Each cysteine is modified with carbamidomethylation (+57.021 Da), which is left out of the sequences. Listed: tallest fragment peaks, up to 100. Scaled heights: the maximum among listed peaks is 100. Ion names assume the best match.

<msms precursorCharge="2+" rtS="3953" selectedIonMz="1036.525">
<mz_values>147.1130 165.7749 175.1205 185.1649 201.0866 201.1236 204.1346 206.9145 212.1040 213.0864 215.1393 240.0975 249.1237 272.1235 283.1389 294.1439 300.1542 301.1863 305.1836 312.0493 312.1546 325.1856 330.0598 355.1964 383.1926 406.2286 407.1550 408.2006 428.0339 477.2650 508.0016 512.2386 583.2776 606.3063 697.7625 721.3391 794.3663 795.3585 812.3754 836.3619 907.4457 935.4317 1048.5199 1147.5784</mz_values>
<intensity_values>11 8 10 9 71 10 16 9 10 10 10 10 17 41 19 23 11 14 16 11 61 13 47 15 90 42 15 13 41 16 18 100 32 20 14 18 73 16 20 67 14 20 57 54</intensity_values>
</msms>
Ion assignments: 147.1130 -> y(1) | 201.0866 -> AE internal | 201.1236 -> TV internal | 204.1346 -> y(2) | 213.0864 -> b(2) | 215.1393 -> TL internal | 272.1235 -> AEA internal | 294.1439 -> b(3)-H2O | 300.1542 -> VAE internal | 305.1836 -> y(3) | 312.1546 -> b(3) | 355.1964 -> a(4) | 383.1926 -> b(4) | 406.2286 -> y(4) | 477.2650 -> y(5) | 512.2386 -> b(5) | 583.2776 -> b(6) | 606.3063 -> y(6) | 721.3391 -> y(7) | 794.3663 -> b(8)-H2O | 795.3585 -> b(8)-NH3 | 812.3754 -> b(8) | 836.3619 -> y(8) | 907.4457 -> b(9)-H2O | 935.4317 -> y(9) | 1048.5199 -> y(10) | 1147.5784 -> y(11)
Likeliest peptide: [Gln->pyro-Glu]-QTVAEAQTLVLVDDEATTGK
Confidence in the match: 99%
PTMs: cyclisation to pyroglutamate on the N-terminus; Formula: C88H146N22O35; Monoisotopic mass: 2071.0321 Da; Matched intensity: 77%; Bond coverage: 17 of 19; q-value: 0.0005; Precursor neutral mass: 2071.035 Da

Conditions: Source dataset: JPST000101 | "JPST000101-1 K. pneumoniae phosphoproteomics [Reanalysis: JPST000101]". Sample origin: Klebsiella pneumoniae. Digestion: trypsin. The instrument used was TripleTOF 5600.